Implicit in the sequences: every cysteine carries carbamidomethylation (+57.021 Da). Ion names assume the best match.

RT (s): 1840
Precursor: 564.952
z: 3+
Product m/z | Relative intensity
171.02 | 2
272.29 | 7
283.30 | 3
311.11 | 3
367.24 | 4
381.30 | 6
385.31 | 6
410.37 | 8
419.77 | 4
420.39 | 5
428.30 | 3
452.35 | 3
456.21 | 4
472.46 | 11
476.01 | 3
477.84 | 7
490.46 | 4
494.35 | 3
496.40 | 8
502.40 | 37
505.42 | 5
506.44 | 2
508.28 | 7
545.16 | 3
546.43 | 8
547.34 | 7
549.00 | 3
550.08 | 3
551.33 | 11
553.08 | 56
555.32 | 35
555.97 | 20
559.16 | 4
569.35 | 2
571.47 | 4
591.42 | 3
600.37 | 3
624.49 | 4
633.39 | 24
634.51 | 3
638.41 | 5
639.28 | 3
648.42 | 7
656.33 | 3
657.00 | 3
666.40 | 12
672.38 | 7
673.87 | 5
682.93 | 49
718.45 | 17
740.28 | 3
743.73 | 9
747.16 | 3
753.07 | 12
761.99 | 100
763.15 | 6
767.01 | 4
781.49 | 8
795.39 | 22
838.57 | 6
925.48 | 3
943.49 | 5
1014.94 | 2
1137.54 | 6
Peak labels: 381.30 = y(3), 494.35 = y(4), 551.33 = y(5), 666.40 = y(6), 781.49 = y(7), 925.48 = y(9), 1137.54 = y(11), 569.35 = y(11)^2, 633.39 = y(12)^2, 682.93 = y(13)^2, 718.45 = y(14)^2, 761.99 = y(15)^2, 600.37 = b(13)^2, 657.00 = b(14)^2, 753.07 = y(15)-H2O^2, 502.40 = y(15)-H2O^3, 410.37 = b(5)-H2O
Best hit: GLSAVKPDSGDDGISFK (0.99)
PTMs: none; Chemical formula: C73H117N19O27; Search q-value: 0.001; Cleavage: one end was not made by the enzyme; Order not fixed by the main ion series: G1-L2, P7-D8, S9-G10, S15-K17

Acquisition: The sample was sourced from Arabidopsis thaliana. The study examines autophosphorylation sites of recombinant Arabidopsis phototropin2 (Phot2). Wild-type Phot2 or a kinase-dead derivative (Phot2-DN) was incubated with ATP under different conditions, such as blue light or darkness, and then analysed for phosphorylation. The digest was prepared with trypsin. MS instrument: LTQ Orbitrap | fragmentation: CID. The fragment scans are low resolution (about ±0.5 m/z).